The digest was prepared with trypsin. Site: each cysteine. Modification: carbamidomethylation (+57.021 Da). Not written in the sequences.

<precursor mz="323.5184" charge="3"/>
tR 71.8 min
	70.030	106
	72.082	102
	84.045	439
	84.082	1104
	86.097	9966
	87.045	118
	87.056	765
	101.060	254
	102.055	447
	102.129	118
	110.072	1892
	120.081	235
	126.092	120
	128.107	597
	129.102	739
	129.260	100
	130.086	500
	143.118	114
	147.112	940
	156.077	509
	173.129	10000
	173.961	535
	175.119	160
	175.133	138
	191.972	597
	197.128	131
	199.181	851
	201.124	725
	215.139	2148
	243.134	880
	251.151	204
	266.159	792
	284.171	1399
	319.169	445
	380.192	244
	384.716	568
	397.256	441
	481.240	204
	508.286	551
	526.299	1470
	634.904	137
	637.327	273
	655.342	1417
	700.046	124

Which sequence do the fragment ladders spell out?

The precursor appears at m/z 323.5184 with charge 3+; its neutral mass is 967.533 Da.

From a start of water plus a proton (19.018), the y ions read from the C-terminal end:
y1 147.112: +128.094 = K
y2 284.171: +137.059 = H
y3 397.256: +113.085 = L/I
y4 526.299: +129.043 = E
y5 655.342: +129.043 = E
The last y ion falls 313.20 short of MH+, which corresponds to an unassigned stretch

Putting the steps together: [gap 313.20]EELHK. This is not a full sequence. L = Leu or Ile.

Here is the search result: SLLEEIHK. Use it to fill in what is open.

313.20: SLL, 313.200 by calculation
Whole peptide: calculated 967.534 Da, measured 967.533.

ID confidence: very strong, 99%
Ions assigned: {"84.045": "imm. E-H2O", "84.082": "imm. K-NH3", "86.097": "imm. L/I", "102.055": "imm. E", "110.072": "imm. H", "129.102": "y1-H2O", "130.086": "y1-NH3", "147.112": "y1", "173.129": "a2", "201.124": "b2", "215.139": "internal LE-CO", "243.134": "internal LE", "251.151": "internal IH", "266.159": "y2-H2O", "284.171": "y2", "319.169": "y5-H2O²⁺", "380.192": "internal EIH", "384.716": "y6²⁺", "397.256": "y3", "508.286": "y4-H2O", "526.299": "y4", "637.327": "y5-H2O", "655.342": "y5"}